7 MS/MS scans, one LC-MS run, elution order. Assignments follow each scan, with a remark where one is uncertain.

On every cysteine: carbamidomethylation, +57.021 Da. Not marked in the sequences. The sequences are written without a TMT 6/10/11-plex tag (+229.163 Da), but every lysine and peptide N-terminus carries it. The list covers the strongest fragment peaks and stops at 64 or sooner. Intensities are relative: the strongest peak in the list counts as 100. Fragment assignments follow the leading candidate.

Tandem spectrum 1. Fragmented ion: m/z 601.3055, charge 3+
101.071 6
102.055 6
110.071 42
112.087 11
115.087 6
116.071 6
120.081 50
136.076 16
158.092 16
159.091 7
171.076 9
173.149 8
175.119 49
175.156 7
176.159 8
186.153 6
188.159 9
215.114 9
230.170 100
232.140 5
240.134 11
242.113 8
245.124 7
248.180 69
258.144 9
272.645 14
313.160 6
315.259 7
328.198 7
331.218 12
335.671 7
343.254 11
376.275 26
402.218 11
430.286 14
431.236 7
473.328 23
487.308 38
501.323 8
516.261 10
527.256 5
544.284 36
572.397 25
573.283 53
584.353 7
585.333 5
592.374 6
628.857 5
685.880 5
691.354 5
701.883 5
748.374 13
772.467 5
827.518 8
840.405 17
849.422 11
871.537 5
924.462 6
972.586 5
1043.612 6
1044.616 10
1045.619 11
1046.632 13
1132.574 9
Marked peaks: {"175.119": "y_1 +R", "232.140": "y_2 +G", "431.236": "y_5 +GAA", "544.284": "y_6 +P[+15.9949]", "272.645": "y_6++", "691.354": "y_7 +F", "748.374": "y_8 +G", "849.422": "y_9 +T", "1132.574": "y_12 +P[+15.9949]GL", "402.218": "b_2 +GD", "516.261": "b_3 +N", "573.283": "b_4 +G", "840.405": "b_7 +PP[+15.9949]G", "158.092": "y_1-NH3", "215.114": "y_2-NH3", "527.256": "y_6-NH3", "242.113": "internal-P[+15.9949]GA", "112.087": "immonium R-NH3", "120.081": "immonium F", "230.170": "whole tag"}
Peptide call: GDNGPP[+15.9949]GLTGFP[+15.9949]GAAGR
Confidence: likely, 75%
Other possibilities: -
Neutral mass: 1800.895 Da

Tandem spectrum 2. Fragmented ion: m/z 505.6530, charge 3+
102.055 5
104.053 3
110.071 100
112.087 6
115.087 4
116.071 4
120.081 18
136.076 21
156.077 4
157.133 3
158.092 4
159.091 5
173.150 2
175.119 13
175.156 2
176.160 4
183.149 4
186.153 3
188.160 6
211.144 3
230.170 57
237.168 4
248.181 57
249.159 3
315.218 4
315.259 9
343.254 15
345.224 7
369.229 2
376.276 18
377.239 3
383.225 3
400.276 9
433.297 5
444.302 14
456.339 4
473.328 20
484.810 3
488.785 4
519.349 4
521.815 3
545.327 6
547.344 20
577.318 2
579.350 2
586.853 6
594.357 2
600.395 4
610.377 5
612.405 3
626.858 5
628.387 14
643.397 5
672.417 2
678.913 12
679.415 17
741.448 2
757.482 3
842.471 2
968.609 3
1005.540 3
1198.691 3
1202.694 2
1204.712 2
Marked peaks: {"376.276": "y_1 +K", "473.328": "y_2 +P", "237.168": "y_2++", "315.218": "y_3++ +R", "968.609": "y_6 +PLE", "484.810": "y_6++", "586.853": "y_8++ +GF", "343.254": "b_1 +L", "400.276": "b_2 +G", "547.344": "b_3 +F", "757.482": "b_5 +PL", "521.815": "b_7++ +ER", "612.405": "y_3-NH3", "741.448": "y_4-NH3", "315.259": "a_1", "519.349": "a_3", "102.055": "immonium E", "112.087": "immonium R-NH3", "120.081": "immonium F", "230.170": "whole tag"}
Peptide call: LGFPLERPK
Confidence: confident, 99%
Other possibilities: -
Monoisotopic mass: 1513.9386 Da
Neutral mass: 1513.937 Da
Specificity: one end was not made by the enzyme

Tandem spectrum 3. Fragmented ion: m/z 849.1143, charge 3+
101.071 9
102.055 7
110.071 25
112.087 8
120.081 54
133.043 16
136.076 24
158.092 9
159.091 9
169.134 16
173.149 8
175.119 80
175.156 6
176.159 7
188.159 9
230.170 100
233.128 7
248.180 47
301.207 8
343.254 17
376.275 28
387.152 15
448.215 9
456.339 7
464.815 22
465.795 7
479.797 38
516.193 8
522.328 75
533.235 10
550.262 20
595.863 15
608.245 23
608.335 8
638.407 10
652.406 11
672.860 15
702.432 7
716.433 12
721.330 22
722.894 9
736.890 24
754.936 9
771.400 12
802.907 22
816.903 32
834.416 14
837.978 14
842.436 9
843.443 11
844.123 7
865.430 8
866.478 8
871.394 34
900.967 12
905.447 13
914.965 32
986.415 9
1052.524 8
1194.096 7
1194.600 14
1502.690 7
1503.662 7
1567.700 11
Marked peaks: {"175.119": "y_1 +R", "550.262": "y_4 +PYD", "871.394": "y_7 +GYT", "986.415": "y_8 +N[+0.9840]", "1502.690": "y_12", "343.254": "b_1 +L", "456.339": "b_2 +I", "464.815": "b_4++ +KD", "522.328": "b_5++ +D", "595.863": "b_6++ +F", "652.406": "b_7++ +L", "716.433": "b_8++ +Q", "837.978": "b_10++ +QN[+0.9840]", "158.092": "y_1-NH3", "533.235": "y_4-NH3", "843.443": "p-NH3+++", "101.071": "immonium Q", "112.087": "immonium R-NH3", "120.081": "immonium F", "136.076": "immonium Y", "230.170": "whole tag"}
Peptide call: LIKDDFLQQN[+0.9840]GYTPYDR
Confidence: confident, 99%
Other possibilities: -
Monoisotopic mass: 2544.3266 Da
Neutral mass: 2544.321 Da

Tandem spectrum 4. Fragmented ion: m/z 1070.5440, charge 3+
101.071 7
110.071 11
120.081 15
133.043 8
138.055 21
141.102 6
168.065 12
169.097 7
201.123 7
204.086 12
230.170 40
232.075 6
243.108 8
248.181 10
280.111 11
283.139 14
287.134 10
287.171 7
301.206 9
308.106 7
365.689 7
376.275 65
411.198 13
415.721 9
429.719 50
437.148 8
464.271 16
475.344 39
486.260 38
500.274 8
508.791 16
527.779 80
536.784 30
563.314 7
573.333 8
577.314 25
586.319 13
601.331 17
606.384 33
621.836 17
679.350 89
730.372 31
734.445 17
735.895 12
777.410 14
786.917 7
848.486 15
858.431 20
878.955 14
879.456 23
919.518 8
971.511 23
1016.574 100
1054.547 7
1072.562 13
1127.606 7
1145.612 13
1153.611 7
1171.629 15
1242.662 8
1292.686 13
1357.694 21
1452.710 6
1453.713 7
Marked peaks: {"376.275": "y_1 +K", "475.344": "y_2 +V", "606.384": "y_3 +M", "734.445": "y_4 +Q", "848.486": "y_5 +N", "919.518": "y_6 +A", "1016.574": "y_7 +P", "508.791": "y_7++", "1145.612": "y_8 +E", "1292.686": "y_9 +F", "1452.710": "y_10 +C", "301.206": "b_1 +A", "464.271": "b_2 +Y", "601.331": "b_3 +H", "730.372": "b_4 +E", "365.689": "b_4++", "858.431": "b_5 +Q", "429.719": "b_5++", "971.511": "b_6 +L", "486.260": "b_6++", "1072.562": "b_7 +T", "536.784": "b_7++", "1171.629": "b_8 +V", "586.319": "b_8++", "1242.662": "b_9 +A", "621.836": "b_9++", "1357.694": "b_10 +D", "679.350": "b_10++", "735.895": "b_11++ +I", "878.955": "b_14++ +TNA", "500.274": "y_7-NH3++", "1127.606": "y_8-H2O", "1054.547": "b_7-H2O", "527.779": "b_7-H2O++", "1153.611": "b_8-H2O", "577.314": "b_8-H2O++", "777.410": "b_12-H2O++", "573.333": "a_3", "141.102": "internal-PA-CO", "169.097": "internal-PA", "201.123": "internal-TV", "232.075": "internal-AC", "243.108": "internal-NQ", "280.111": "internal-CF-CO", "283.139": "internal-PAN", "287.134": "internal-TNA", "308.106": "internal-CF", "411.198": "internal-PANQ", "437.148": "internal-CFE", "101.071": "immonium Q", "110.071": "immonium H", "120.081": "immonium F", "133.043": "immonium C(cam)", "230.170": "whole tag", "879.456": "b_14++ M+1", "1453.713": "y_10 M+1"}
Peptide call: AYHEQLTVADITNACFEPANQMVK with an M+1 precursor
Confidence: confident, 98%
Other possibilities: -
Monoisotopic mass: 3207.6099 Da
Neutral mass: 3208.610 Da (M+1 peak)

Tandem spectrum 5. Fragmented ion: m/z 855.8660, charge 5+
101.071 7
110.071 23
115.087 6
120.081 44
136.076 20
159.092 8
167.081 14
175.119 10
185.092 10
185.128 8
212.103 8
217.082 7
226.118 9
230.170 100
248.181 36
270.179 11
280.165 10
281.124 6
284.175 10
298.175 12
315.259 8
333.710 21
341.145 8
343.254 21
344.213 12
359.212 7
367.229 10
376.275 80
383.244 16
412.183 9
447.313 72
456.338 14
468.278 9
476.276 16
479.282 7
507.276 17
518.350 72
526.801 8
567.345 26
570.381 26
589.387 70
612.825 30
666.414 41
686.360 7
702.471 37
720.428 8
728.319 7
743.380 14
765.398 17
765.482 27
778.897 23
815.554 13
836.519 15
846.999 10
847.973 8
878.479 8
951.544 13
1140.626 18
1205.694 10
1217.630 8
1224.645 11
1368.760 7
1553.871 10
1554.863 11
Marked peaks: {"376.275": "y_1 +K", "447.313": "y_2 +A", "518.350": "y_3 +A", "589.387": "y_4 +A", "702.471": "y_5 +L", "815.554": "y_6 +I", "367.229": "b_1 +H", "468.278": "b_2 +T", "567.345": "b_3 +V", "284.175": "b_3++", "666.414": "b_4 +V", "333.710": "b_4++", "765.482": "b_5 +V", "383.244": "b_5++", "836.519": "b_6 +A", "951.544": "b_7 +D", "476.276": "b_7++", "526.801": "b_8++ +T", "1224.645": "b_10 +GD", "612.825": "b_10++", "686.360": "b_11++ +F", "743.380": "b_12++ +N", "778.897": "b_13++ +A", "1217.630": "b_18++", "167.081": "internal-PS-H2O", "185.092": "internal-PS", "185.128": "internal-AI", "212.103": "internal-NP", "217.082": "internal-DT", "226.118": "internal-PQ", "270.179": "internal-VVA", "280.165": "internal-PSL-H2O", "298.175": "internal-PSL", "341.145": "internal-PQD", "412.183": "internal-PQDA", "765.398": "internal-DEYK", "101.071": "immonium Q", "110.071": "immonium H", "120.081": "immonium F", "136.076": "immonium Y", "230.170": "whole tag"}
Peptide call: HTVVVADTGDFNAIDEYKPQDATTNPSLILAAAK with an M+2 precursor
Confidence: probable, 90%
Other possibilities: -
Monoisotopic mass: 4272.2887 Da
Neutral mass: 4274.294 Da (M+2 peak)

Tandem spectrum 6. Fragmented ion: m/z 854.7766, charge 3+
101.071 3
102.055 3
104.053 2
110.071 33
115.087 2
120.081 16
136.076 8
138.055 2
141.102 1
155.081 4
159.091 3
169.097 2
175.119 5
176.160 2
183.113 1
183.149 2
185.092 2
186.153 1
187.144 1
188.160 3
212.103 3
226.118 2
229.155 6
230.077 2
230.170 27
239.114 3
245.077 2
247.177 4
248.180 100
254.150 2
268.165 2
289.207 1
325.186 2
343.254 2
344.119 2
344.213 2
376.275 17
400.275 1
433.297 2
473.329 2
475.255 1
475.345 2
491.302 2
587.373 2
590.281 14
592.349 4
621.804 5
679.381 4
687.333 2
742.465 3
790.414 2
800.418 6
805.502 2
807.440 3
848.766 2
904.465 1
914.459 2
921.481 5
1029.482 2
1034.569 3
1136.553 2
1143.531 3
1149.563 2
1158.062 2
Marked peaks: {"376.275": "y_1 +K", "491.302": "y_2 +D", "592.349": "y_3 +T", "679.381": "y_4 +S", "807.440": "y_5 +Q", "921.481": "y_6 +N", "1034.569": "y_7 +L", "344.213": "b_1 +N", "475.255": "b_2 +M", "590.281": "b_3 +D", "687.333": "b_4 +P", "800.418": "b_5 +L", "914.459": "b_6 +N", "1029.482": "b_7 +D", "1143.531": "b_8 +N", "790.414": "y_5-NH3", "904.465": "y_6-NH3", "848.766": "p-NH3+++", "325.186": "internal-PLN", "344.119": "internal-NDN", "101.071": "immonium Q", "104.053": "immonium M", "230.170": "whole tag"}
Peptide call: NMDPLNDNVATLLNQSTDK with an M+1 precursor
Confidence: confident, 98%
Other possibilities: -
Monoisotopic mass: 2560.3209 Da
Neutral mass: 2561.308 Da (M+1 peak)

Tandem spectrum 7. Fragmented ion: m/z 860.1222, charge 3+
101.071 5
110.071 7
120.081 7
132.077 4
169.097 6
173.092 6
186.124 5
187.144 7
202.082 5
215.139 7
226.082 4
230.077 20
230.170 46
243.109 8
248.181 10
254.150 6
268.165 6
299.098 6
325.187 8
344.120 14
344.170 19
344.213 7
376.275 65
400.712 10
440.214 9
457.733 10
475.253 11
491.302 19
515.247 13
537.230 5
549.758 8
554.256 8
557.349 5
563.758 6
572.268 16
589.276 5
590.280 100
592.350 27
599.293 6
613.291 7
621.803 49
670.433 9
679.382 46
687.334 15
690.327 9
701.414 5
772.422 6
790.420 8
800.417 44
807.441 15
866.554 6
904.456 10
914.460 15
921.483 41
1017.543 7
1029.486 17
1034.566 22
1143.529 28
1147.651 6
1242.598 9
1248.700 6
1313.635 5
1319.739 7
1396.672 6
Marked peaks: {"376.275": "y_1 +K", "491.302": "y_2 +D", "592.350": "y_3 +T", "679.382": "y_4 +S", "807.441": "y_5 +Q", "921.483": "y_6 +N", "1034.566": "y_7 +L", "1147.651": "y_8 +L", "1248.700": "y_9 +T", "1319.739": "y_10 +A", "344.213": "b_1 +N", "475.253": "b_2 +M", "590.280": "b_3 +D", "790.420": "y_5-NH3", "904.456": "y_6-NH3", "1017.543": "y_7-NH3", "572.268": "b_3-H2O", "173.092": "internal-AT", "187.144": "internal-TL-CO", "202.082": "internal-ND-CO", "215.139": "internal-TL", "230.077": "internal-ND", "243.109": "internal-NQ", "344.120": "internal-NDN", "101.071": "immonium Q", "230.170": "whole tag"}
Peptide call: NMDP[+15.9949]LNDNVATLLNQSTDK with an M+1 precursor
Confidence: probable, 90%
Other possibilities: -
Monoisotopic mass: 2576.3158 Da
Neutral mass: 2577.345 Da (M+1 peak)

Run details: Sample species: Oreochromis niloticus niloticus. Nile tilapia were infected with a virulent Streptococcus agalactiae strain (HN016) or its attenuated passage-derived strain (YM001), alongside uninfected controls, to study how the pathogen causes acute meningitis. Host tissues were analysed by TMT-labelled quantitative proteomics with high-pH peptide fractionation. Tissue lysis in urea/SDS, reduction, alkylation, trypsin digestion, TMT labelling, pooling, high-pH reversed-phase fractionation, then nanoLC C18 with Q Exactive MS/MS (m/z 350-1300). Sample details: fraction: 10. Digestion: trypsin. Recorded with HCD fragmentation (instrument: Q Exactive).